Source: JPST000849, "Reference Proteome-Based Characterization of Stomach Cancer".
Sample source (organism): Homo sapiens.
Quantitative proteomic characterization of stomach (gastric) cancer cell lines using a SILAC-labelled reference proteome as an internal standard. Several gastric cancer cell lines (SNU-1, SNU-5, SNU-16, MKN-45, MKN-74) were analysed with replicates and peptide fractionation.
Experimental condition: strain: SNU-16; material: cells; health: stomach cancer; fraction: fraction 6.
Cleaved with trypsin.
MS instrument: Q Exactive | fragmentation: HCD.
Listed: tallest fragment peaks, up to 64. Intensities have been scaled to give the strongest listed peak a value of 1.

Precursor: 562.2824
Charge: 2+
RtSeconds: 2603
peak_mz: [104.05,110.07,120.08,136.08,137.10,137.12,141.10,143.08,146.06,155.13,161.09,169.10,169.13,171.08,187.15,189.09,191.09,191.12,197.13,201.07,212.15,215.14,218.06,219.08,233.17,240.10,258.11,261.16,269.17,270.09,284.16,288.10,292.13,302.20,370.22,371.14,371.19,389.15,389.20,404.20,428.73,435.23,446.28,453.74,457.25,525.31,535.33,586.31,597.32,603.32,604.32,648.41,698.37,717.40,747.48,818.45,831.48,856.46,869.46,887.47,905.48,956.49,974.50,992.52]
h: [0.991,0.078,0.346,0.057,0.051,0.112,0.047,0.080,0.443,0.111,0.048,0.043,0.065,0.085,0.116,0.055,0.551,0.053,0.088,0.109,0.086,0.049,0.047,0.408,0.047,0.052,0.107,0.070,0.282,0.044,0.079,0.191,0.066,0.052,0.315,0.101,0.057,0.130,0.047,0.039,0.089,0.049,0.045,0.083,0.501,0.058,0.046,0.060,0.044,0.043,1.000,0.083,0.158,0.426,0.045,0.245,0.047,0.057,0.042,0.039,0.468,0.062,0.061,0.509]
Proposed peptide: MSSTIFSTGGK[Label:13C(6)15N(2)] (high)
PTMs: a heavy SILAC label on K11 | Elemental formula: C41[13C]6H78N10[15N]2O17S | Bond coverage: 10 of 10 | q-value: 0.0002 | From protein: Serine/threonine-protein kinase PAK 2 (PAK2, Q13177) | Protein's organism: Homo sapiens | Precursor neutral mass: 1122.550 Da
Assignments:
m/z 155.13: y1
m/z 212.15: y2
m/z 269.17: y3
m/z 370.22: y4
m/z 457.25: y5
m/z 604.32: y6
m/z 717.40: y7
m/z 818.45: y8
m/z 905.48: y9
m/z 992.52: y10
m/z 219.08: b2
m/z 137.12: y1-H2O
m/z 586.31: y6-H2O
m/z 887.47: y9-H2O
m/z 974.50: y10-H2O
m/z 201.07: b2-H2O
m/z 288.10: b3-H2O
m/z 389.15: b4-H2O
m/z 191.09: a2
m/z 161.09: internal-ST-CO
m/z 171.08: internal-ST-H2O
m/z 187.15: internal-TI-CO
m/z 189.09: internal-ST
m/z 197.13: internal-TI-H2O
m/z 215.14: internal-TI
m/z 233.17: internal-IF-CO
m/z 261.16: internal-IF
m/z 389.20: internal-SSTI
m/z 104.05: imm(M)
m/z 120.08: imm(F)